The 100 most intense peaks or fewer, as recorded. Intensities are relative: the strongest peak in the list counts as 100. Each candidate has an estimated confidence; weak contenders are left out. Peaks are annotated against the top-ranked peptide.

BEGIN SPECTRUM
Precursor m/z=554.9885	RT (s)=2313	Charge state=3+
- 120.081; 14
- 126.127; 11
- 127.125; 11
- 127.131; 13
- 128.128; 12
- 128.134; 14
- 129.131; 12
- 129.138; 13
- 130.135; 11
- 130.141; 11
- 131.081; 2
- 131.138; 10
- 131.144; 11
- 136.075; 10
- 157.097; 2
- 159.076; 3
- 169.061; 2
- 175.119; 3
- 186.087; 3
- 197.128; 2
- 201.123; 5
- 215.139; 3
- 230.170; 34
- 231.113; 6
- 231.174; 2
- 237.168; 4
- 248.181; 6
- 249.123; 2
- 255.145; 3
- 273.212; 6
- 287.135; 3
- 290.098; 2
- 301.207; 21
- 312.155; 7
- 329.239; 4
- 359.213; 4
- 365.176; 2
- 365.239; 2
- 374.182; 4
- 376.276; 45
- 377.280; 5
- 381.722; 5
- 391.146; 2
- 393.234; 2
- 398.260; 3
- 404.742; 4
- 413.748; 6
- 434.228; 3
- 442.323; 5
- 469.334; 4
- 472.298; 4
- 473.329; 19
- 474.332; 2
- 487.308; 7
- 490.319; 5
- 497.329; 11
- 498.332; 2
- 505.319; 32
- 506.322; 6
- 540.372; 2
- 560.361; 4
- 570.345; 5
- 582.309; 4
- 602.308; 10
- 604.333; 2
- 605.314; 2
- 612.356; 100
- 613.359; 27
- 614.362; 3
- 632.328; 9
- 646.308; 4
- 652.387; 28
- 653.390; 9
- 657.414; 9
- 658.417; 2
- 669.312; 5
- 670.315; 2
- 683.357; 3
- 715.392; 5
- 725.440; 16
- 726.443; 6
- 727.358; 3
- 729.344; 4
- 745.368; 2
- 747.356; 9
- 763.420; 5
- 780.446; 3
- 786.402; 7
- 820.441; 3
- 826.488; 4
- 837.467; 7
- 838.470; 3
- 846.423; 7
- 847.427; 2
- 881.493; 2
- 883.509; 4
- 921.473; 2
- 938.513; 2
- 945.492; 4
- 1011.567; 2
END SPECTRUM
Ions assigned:
120.081 imm F
126.127 tag reporter
127.125 tag reporter
127.131 tag reporter
128.128 tag reporter
128.134 tag reporter
129.131 tag reporter
129.138 tag reporter
130.135 tag reporter
130.141 tag reporter
131.081 internal-TG-CO
131.138 tag reporter
131.144 tag reporter
159.076 internal-TG
186.087 internal-GQ
197.128 internal-PV
215.139 internal-IT
230.170 cleaved tag
231.174 cleaved tag iso1
273.212 a1
287.135 internal-TGQ
301.207 b1
312.155 internal-PVD
376.276 y1
377.280 y1 iso1
381.722 y4-H2O++
398.260 b2
469.334 a3
487.308 y2-H2O
497.329 b3
498.332 b3 iso1
505.319 y2
506.322 y2 iso1
612.356 b4
613.359 b4 iso1
614.362 b4 iso2
652.387 y3
653.390 y3 iso1
725.440 b5
726.443 b5 iso1
763.420 y4-NH3
780.446 y4
820.441 y5-NH3
826.488 b6
837.467 y5
838.470 y5 iso1
883.509 b7
938.513 y6
1011.567 b8
Top hit: (tmt)-APVDITGQFEK(tmt)
Match confidence: 0.99
PTMs: a TMT 6/10/11-plex tag on the N-terminus and a TMT 6/10/11-plex tag on K11 | Elemental formula: C70[13C]8H125N15[15N]2O22 | Precursor mass error: +2.6 ppm | Matched intensity: 72% | Stretches of unproven order: none

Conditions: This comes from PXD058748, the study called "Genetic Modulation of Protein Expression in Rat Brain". Sample from Rattus norvegicus. Recorded for this sample: material: whole brain. Enzyme used for proteolysis: trypsin. MS/MS on Orbitrap Fusion, fragmentation by HCD.